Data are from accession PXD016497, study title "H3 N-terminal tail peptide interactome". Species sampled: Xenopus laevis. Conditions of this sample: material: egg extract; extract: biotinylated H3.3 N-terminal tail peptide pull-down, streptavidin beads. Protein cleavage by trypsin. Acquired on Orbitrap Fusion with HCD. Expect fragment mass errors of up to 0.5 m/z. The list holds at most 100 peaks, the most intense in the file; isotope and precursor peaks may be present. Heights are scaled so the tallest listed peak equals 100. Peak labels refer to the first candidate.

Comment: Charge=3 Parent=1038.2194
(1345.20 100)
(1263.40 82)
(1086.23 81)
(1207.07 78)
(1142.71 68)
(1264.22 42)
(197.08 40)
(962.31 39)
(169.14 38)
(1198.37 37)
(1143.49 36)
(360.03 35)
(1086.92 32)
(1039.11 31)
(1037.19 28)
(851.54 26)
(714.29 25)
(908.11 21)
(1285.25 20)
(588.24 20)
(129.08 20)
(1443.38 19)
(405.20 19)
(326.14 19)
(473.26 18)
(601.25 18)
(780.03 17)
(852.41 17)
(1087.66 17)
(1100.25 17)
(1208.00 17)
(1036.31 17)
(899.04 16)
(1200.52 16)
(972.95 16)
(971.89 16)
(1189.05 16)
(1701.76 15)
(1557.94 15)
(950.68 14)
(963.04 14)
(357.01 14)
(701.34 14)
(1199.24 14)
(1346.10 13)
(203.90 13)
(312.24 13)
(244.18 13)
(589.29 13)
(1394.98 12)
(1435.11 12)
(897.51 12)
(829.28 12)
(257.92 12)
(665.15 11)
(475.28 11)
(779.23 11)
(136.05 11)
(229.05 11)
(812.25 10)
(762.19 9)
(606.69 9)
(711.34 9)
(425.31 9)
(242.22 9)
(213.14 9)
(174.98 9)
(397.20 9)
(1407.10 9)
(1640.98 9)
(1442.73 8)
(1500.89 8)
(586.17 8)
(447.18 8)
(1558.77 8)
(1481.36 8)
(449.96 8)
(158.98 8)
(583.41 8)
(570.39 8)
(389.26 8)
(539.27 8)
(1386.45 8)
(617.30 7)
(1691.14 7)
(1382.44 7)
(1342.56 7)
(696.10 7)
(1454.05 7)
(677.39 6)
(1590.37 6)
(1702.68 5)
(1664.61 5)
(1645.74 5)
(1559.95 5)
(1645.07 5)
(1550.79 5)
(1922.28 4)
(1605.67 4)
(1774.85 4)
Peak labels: 1345.20 -> y23++, 1263.40 -> y22++, 1086.23 -> y19++, 1207.07 -> y21++, 1142.71 -> y20++, 962.31 -> y25+++, 851.54 -> y15++, 908.11 -> y16++, 588.24 -> b5+, 129.08 -> y1-H2O+, 326.14 -> b3+, 899.04 -> y16-H2O++, 1200.52 -> y10-H2O+, 971.89 -> y17++, 1701.76 -> y15+, 1557.94 -> y13+, 963.04 -> y17-H2O++, 701.34 -> b6+, 829.28 -> b7+, 779.23 -> y13++, 136.05 -> imm(Y), 229.05 -> b2+, 762.19 -> y20+++, 425.31 -> b4+, 397.20 -> a4+, 1442.73 -> y25++ or y12-H2O+, 1558.77 -> y13+ isotope, 570.39 -> b5-H2O+, 389.26 -> y3+, 1702.68 -> y15+ isotope, 1645.07 -> y14+
Suggested sequence: IDPVYIQIVEQLGSPELTEGERKELEK [confident]
Mods: none
Chemical formula: C138H226N34O47
Calculated monoisotopic mass: 3111.6340 Da
Precursor mass error: +0.8 ppm
Precursor neutral mass: 3111.636 Da